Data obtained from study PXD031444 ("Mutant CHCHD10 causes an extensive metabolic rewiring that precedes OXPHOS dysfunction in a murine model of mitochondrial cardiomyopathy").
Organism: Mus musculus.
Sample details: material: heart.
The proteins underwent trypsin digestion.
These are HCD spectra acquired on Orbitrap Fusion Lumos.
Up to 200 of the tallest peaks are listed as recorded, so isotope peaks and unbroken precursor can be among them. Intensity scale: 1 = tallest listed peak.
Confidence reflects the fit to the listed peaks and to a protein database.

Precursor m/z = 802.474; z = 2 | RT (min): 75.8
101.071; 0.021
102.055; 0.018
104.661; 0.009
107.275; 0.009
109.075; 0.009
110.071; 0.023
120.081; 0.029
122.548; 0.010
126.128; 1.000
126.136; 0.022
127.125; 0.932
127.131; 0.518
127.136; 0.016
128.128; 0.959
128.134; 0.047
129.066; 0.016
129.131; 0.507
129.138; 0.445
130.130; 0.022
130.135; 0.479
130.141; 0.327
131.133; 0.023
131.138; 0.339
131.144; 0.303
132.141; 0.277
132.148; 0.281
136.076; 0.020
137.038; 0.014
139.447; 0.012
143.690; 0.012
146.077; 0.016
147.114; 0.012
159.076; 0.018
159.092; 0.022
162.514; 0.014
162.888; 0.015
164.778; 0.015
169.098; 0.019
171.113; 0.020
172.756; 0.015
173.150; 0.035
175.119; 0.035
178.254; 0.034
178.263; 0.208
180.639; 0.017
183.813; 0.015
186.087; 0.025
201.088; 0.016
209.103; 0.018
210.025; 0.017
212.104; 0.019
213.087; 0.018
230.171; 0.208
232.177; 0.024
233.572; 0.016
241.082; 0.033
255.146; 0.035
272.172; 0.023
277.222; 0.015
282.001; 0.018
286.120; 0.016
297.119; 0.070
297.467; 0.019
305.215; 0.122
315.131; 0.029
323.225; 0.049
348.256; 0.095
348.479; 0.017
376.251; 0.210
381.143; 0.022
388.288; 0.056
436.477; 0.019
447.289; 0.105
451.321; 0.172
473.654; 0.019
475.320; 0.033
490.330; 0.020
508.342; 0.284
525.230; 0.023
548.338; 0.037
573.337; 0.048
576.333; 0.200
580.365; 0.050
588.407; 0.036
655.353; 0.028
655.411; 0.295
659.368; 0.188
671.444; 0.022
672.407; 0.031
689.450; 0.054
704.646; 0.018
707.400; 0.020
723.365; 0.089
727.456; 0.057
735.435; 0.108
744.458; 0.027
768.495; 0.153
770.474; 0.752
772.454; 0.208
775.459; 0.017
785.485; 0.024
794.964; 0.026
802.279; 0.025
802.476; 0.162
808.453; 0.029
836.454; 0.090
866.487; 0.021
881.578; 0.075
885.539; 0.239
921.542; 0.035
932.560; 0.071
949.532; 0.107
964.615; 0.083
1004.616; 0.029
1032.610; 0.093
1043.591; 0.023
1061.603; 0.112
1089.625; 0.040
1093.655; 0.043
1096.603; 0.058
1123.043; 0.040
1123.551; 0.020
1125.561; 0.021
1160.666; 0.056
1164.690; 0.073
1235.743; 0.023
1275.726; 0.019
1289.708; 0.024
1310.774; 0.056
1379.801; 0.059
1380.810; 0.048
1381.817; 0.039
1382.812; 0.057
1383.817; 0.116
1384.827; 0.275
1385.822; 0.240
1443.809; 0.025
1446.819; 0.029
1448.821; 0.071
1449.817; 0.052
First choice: [TMTpro]-AAEM[Oxidation]LLFGK[TMTpro]
Est. probability: 99%
Also possible: none in contention
Modifications: a TMTpro tag on the N-terminus, oxidation on M4 and a TMTpro tag on K9
Formula: C61[13C]14H124N12[15N]4O19S
Calculated monoisotopic mass: 1602.9300 Da
Backbone bonds with an ion: 8 of 8
Observed mass: 1602.933 Da
Order taken from the database: none
Marked peaks:
ion	m/z
y1 +K[TMTpro]	451.321
y2 +G	508.342
y3 +F	655.411
y4 +L	768.495
y5 +L	881.578
b1 +[TMTpro]-A	376.251
b2 +A	447.289
b3 +E	576.333
b4 +M[Oxidation]	723.365
b5 +L	836.454
b6 +L	949.532
b7 +F	1096.603
y2-H2O	490.330
y6-CH4SO	964.615
y7-CH4SO	1093.655
y8-CH4SO	1164.690
b4-CH4SO	659.368
b5-CH4SO	772.454
b6-CH4SO	885.539
b7-CH4SO	1032.610
b8-CH4SO	1089.625
a1	348.256
a3	548.338
a5	808.453
a6	921.542
precursor-CH4SO^2+	770.474
precursor^2+	802.476
E immonium	102.055
F immonium	120.081
intact tag	305.215
tag reporter	126.128
tag reporter	126.136
tag reporter	127.125
tag reporter	127.131
tag reporter	127.136
tag reporter	128.128
tag reporter	128.134
tag reporter	129.131
tag reporter	129.138
tag reporter	130.130
tag reporter	130.135
tag reporter	130.141
tag reporter	131.133
tag reporter	131.138
tag reporter	131.144
tag reporter	132.141
tag reporter	132.148